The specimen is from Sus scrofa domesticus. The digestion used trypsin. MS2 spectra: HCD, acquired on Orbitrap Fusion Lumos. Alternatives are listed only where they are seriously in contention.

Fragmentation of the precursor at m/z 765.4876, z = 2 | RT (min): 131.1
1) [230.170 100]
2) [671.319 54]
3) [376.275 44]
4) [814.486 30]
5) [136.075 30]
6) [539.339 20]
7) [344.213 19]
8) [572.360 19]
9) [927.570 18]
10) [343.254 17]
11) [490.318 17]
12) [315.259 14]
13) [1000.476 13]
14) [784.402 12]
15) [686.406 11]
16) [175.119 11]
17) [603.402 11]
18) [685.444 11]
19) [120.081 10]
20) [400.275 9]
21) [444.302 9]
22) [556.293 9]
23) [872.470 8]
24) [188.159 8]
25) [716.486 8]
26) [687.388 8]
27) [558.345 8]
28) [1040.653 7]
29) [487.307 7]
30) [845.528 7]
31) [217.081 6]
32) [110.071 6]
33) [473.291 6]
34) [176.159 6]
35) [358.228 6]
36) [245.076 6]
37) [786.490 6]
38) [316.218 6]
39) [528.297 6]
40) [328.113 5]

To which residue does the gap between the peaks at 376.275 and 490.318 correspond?
The spacing of 114.043 matches asparagine (N), whose residue mass is 114.043.

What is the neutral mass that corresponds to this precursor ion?
1528.961 Da, obtained as 2 × (m/z − 1.00728).

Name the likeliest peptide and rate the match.
(tmt)-LTQLELINK(tmt) (very high, 99%)

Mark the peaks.
230.170: whole tag
315.259: a1
343.254: b1
376.275: y1
444.302: b2
473.291: y2-NH3
490.318: y2
572.360: b3
603.402: y3
685.444: b4
716.486: y4
786.490: a5
814.486: b5
845.528: y5
927.570: b6
1040.653: b7

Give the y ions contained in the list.
y1, y2, y3, y4 and y5.

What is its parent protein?
Nesprin-1 (A0A480VIL0), residues 8054 to 8062 (not unique: other genes encoding it, 60).

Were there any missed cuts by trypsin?
Zero.